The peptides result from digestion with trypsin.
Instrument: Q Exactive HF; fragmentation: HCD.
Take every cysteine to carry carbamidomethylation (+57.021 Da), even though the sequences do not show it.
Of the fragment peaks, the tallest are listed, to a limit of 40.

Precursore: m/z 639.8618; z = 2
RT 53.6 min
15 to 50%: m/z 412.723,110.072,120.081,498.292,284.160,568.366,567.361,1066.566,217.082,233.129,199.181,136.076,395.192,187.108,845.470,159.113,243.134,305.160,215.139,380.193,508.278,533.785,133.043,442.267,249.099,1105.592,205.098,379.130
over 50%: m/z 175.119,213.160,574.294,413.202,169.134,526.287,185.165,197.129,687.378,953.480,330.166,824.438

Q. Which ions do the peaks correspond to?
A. 175.119 is y1 +R | 574.294 is y5 | 687.378 is y6 +I | 824.438 is y7 +H | 412.723 is y7++ | 953.480 is y8 +E | 1066.566 is y9 +I | 533.785 is y9++ | 213.160 is b2 +VL | 185.165 is a2 | 215.139 is internal-IE-CO | 243.134 is internal-IE | 380.193 is internal-IEH | 110.072 is imm(H)

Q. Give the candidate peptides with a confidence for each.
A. VLIEHIGNLDR
Estimated confidence: 0.99
Not ruled out: nothing close

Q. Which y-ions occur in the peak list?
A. y1, y5, y6, y7, y8 and y9.

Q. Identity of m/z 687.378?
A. Peak m/z 687.378 -> y6: the last 6 residues (IGNLDR), charge 1+.